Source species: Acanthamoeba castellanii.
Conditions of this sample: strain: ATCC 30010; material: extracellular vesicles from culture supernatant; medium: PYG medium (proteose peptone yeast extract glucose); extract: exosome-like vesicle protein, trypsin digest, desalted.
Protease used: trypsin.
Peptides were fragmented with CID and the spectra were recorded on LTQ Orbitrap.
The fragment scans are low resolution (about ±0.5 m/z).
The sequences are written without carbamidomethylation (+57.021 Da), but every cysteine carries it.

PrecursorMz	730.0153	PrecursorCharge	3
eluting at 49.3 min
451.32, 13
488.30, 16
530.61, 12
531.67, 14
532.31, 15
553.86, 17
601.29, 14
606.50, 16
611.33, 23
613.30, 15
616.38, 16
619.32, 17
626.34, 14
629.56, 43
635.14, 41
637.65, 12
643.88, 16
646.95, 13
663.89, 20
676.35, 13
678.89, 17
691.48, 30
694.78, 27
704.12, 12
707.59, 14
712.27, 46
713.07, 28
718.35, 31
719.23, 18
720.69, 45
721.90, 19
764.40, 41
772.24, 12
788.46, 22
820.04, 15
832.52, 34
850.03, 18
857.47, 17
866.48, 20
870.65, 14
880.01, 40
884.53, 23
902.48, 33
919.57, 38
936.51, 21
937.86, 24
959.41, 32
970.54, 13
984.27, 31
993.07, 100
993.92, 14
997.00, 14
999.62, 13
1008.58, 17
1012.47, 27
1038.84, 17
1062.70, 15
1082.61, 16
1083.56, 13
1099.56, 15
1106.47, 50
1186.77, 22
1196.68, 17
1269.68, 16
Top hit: TAEETEGALGFYSTDGELLGK
Chance of being right: 0.99
PTMs: none | Elemental formula: C95H146N22O37 | Precursor error: +1.0 ppm | Intensity explained: 45% | Bond coverage: 12 of 20 | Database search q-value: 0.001 | From protein: Leucine-binding protein domain-containing protein (ACA1_279470, L8H749) | Protein's organism: Acanthamoeba castellanii | Residues the ladder does not order: T1-A2, E3-T5, A8-L9, T14-D15, G16-L18, G20-K21
Marked peaks:
| m/z | ion |
|---|---|
| 532.31 | b5 |
| 553.86 | b11++ |
| 616.38 | y6 |
| 626.34 | b12-H2O++ |
| 635.14 | b12++ or y12-H2O++ |
| 643.88 | y12++ |
| 678.89 | b13++ |
| 718.35 | b7 |
| 719.23 | b7 13C |
| 764.40 | y15++ |
| 832.52 | y8 |
| 902.48 | b9 |
| 919.57 | y9 |
| 936.51 | b18++ |
| 959.41 | b10 |
| 984.27 | b19-H2O++ |
| 993.07 | b19++ |
| 1008.58 | y19++ |
| 1012.47 | b20-H2O++ |
| 1082.61 | y10 |
| 1083.56 | y10 13C |
| 1106.47 | b11 |
| 1269.68 | b12 or y12-NH3 |